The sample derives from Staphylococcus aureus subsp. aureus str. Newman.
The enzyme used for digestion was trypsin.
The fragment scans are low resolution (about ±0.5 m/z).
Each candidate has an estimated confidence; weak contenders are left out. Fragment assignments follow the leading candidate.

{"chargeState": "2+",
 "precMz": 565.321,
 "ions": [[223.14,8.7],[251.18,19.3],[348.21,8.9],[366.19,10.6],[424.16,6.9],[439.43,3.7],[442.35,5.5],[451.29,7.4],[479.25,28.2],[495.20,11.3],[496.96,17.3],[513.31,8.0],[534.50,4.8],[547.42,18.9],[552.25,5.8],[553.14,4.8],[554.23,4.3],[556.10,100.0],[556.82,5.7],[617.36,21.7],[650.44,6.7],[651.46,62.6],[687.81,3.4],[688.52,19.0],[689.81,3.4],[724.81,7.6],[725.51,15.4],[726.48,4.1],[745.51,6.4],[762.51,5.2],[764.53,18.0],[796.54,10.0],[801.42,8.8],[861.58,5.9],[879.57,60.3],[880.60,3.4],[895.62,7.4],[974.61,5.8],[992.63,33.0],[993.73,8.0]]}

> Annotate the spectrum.
  651.46 y7
  764.53 y8
  879.57 y9
  992.63 y10
  496.96 y10++
  251.18 b2
  366.19 b3
  479.25 b4
  861.58 y9-H2O
  974.61 y10-H2O
  348.21 b3-H2O
  223.14 a2
  451.29 a4
  556.10 precursor-H2O++
  880.60 y9 iso1
  993.73 y10 iso1

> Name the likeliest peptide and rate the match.
HLDIPAGAAVR[Label:13C(6)15N(4)] (prob. 99%)